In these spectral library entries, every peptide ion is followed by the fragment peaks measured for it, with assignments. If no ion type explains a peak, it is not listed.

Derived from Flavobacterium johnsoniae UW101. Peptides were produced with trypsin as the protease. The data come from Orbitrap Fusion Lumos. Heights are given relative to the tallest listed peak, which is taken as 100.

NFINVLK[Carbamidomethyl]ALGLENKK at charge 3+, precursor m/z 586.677
```
• 234.12 — 100 [a(2)],
• 872.52 — 43 [y(8)],
• 688.40 — 40 [y(6)],
• 262.12 — 35 [b(2)],
• 748.96 — 34 [y(13)^2],
• 692.42 — 33 [y(12)^2],
• 1057.63 — 31 [y(9)],
• 228.13 — 31 [internal IN],
• 186.12 — 31 [internal NV-28],
• 327.20 — 28 [internal INV],
• 801.48 — 25 [y(7)],
• 1170.72 — 21 [y(10)],
• 375.20 — 18 [b(3)],
• 635.40 — 15 [y(11)^2],
• 389.25 — 13 [y(3)],
• 214.12 — 13 [internal NV],
• 147.11 — 12 [y(1)],
• 518.29 — 11 [y(4)],
• 275.21 — 9 [y(2)],
• 243.14 — 8 [internal NK],
• 529.32 — 8 [y(9)^2],
• 299.21 — 7 [internal LK[Carbamidomethyl]],
• 631.38 — 6 [y(5)],
• 855.50 — 6 [y(8)-17],
• 684.41 — 6 [y(12)-17^2+i],
• 683.90 — 6 [y(12)-17^2]
```
P(correct): 0.90

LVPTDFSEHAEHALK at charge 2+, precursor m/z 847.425
```
• 741.35 — 100 [y(13)^2],
• 185.16 — 67 [a(2)],
• 314.13 — 62 [internal PTD],
• 805.43 — 49 [y(7)],
• 1021.50 — 48 [y(9)],
• 1482.69 — 35 [y(13)+i],
• 1481.69 — 33 [y(13)],
• 147.11 — 30 [y(1)],
• 1168.58 — 30 [y(10)],
• 1283.60 — 30 [y(11)],
• 260.20 — 29 [y(2)],
• 934.47 — 28 [y(8)],
• 668.37 — 28 [y(6)],
• 1384.64 — 26 [y(12)],
• 468.29 — 21 [y(4)],
• 584.79 — 21 [y(10)^2],
• 642.30 — 21 [y(11)^2],
• 597.33 — 19 [y(5)],
• 692.83 — 18 [y(12)^2]
```
P(correct): 0.99